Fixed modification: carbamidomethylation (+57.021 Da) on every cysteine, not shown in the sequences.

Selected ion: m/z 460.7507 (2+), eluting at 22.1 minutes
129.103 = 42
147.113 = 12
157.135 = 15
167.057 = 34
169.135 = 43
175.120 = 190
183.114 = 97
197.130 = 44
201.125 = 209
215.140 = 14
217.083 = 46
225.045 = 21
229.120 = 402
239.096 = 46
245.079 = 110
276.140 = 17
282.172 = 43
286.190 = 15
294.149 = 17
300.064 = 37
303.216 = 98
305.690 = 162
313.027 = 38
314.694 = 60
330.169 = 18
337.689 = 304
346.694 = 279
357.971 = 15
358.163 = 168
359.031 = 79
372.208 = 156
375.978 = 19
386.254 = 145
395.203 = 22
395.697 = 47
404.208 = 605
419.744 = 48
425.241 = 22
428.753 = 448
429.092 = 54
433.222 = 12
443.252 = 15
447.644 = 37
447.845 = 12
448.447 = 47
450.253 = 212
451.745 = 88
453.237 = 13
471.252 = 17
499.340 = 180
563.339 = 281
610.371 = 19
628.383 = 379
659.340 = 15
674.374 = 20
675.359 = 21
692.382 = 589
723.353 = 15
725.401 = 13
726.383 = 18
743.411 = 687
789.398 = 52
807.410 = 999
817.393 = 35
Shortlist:
1) IDEIM[Oxidation]KR, confident
Modified residues: oxidation on M5 | Molecular formula: C38H69N11O13S | Calculated mass: 919.4797 Da | Mass error: +7.8 ppm | Explained intensity: 87% | Protein: MAP7 domain-containing protein 2 (MAP7D2, Q96T17) | Protein positions: 544-550 | Protein's organism: Homo sapiens | Precursor neutral mass: 919.487 Da
Explained peaks:
| m/z | ion |
|---|---|
| 175.120 | y1 |
| 303.216 | y2 |
| 450.253 | y3 |
| 563.339 | y4 |
| 282.172 | y4++ |
| 692.382 | y5 |
| 346.694 | y5++ |
| 807.410 | y6 |
| 404.208 | y6++ |
| 229.120 | b2 |
| 358.163 | b3 |
| 471.252 | b4 |
| 286.190 | y2-NH3 |
| 386.254 | y3-CH4SO |
| 433.222 | y3-NH3 |
| 499.340 | y4-CH4SO |
| 628.383 | y5-CH4SO |
| 674.374 | y5-H2O |
| 675.359 | y5-NH3 |
| 314.694 | y5-CH4SO++ |
| 337.689 | y5-H2O++ |
| 743.411 | y6-CH4SO |
| 789.398 | y6-H2O |
| 372.208 | y6-CH4SO++ |
| 395.203 | y6-H2O++ |
| 395.697 | y6-NH3++ |
| 453.237 | b4-H2O |
| 201.125 | a2 |
| 330.169 | a3 |
| 443.252 | a4 |
| 428.753 | p-CH4SO++ |
| 451.745 | p-H2O++ |
| 217.083 | int. DE-CO |
| 245.079 | int. DE |
| 276.140 | int. M[Oxidation]K |

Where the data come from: Organism of origin: Homo sapiens. Digestion protease: trypsin. The method of fragmentation was HCD.